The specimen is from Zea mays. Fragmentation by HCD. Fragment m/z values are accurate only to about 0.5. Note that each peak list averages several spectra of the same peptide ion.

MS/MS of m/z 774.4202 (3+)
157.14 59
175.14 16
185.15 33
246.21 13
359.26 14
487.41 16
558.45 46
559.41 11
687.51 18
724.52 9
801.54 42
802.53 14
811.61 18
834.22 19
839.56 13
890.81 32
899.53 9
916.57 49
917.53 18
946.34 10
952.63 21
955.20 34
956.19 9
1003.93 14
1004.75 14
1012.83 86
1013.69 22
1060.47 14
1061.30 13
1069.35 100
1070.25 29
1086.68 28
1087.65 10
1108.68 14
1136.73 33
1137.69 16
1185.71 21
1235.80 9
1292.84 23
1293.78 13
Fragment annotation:
- 157.14: y1-H2O or a2
- 175.14: y1
- 185.15: b2
- 246.21: y2
- 359.26: y3
- 487.41: y4
- 558.45: y5
- 559.41: y5+i
- 687.51: y6
- 801.54: y7
- 802.53: y7+i
- 811.61: b7
- 834.22: y15^2
- 890.81: y16^2
- 899.53: y8-NH3
- 916.57: y8
- 917.53: y8+i
- 946.34: y17-H2O^2
- 955.20: y17^2
- 1012.83: y18^2
- 1069.35: y19^2
- 1086.68: y10
- 1087.65: y10+i
- 1136.73: b10
- 1137.69: b10+i
- 1185.71: y11
- 1235.80: b11
- 1292.84: b12
- 1293.78: b12+i
Best hit: ALLDEIRPLDVGLDNEAQIAR
P(correct): 99%
Other candidates: none in contention
Modified residues: none | Chemical formula: C100H169N29O34 | Intensity explained: 83% | Cleavages seen: 17 of 20